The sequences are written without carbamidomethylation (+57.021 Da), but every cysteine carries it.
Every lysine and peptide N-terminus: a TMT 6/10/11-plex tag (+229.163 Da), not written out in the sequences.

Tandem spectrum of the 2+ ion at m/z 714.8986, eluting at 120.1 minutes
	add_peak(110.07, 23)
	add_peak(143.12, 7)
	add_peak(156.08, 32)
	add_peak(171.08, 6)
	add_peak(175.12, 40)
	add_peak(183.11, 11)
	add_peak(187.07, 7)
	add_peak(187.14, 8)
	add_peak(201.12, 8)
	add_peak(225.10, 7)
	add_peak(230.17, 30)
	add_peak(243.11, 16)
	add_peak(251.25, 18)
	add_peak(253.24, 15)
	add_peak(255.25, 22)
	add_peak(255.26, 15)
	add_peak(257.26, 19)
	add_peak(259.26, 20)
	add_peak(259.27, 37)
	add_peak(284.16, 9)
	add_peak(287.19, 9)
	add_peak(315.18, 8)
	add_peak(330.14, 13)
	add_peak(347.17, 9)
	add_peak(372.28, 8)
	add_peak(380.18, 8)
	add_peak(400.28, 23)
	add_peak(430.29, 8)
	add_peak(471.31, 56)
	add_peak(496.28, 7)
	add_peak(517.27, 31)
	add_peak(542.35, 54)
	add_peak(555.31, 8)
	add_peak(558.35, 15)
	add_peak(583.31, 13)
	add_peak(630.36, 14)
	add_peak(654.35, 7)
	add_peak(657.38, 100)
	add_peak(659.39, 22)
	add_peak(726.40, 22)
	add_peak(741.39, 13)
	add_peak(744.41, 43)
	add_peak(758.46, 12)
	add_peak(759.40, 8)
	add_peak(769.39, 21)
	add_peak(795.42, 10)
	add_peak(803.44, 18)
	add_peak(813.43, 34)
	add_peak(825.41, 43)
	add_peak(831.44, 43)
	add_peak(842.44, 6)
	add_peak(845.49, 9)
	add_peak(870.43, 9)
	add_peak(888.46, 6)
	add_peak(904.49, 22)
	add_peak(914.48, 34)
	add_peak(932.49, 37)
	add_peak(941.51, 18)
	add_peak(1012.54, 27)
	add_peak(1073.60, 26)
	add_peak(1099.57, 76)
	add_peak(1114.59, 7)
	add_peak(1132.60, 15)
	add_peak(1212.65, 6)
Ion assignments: 156.08 is y1 +H, 243.11 is y2 +S, 430.29 is b2 +SI, 558.35 is b3 +Q, 659.39 is b4 +T, 758.46 is b5 +V, 845.49 is b6 +S, 1073.60 is b8 +LD, 225.10 is y2-H2O, 110.07 is Imm-H, 230.17 is whole tag
Likeliest peptide: SIQTVSLDLSH (0.90)
Modifications: only the fixed ones | Formula: C59[13C]4H106N15[15N]O21 | Error: +0.2 ppm | Cleavages seen: 8 of 10 | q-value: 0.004 | Measured neutral mass: 1427.783 Da | Termini: one end was not made by the enzyme

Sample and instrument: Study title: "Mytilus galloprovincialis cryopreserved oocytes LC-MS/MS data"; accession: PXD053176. The analysed material came from Mytilus galloprovincialis. Experimental condition: material: oocytes; multiplexed conditions: seawater control, DMSO 1.5 M, ethylene glycol 1.5 M, each cryoprotectant with flash freezing or monitored slow freezing; fraction: 4. Digest: trypsin. The mass spectrometer used for acquisition was LTQ Orbitrap Elite.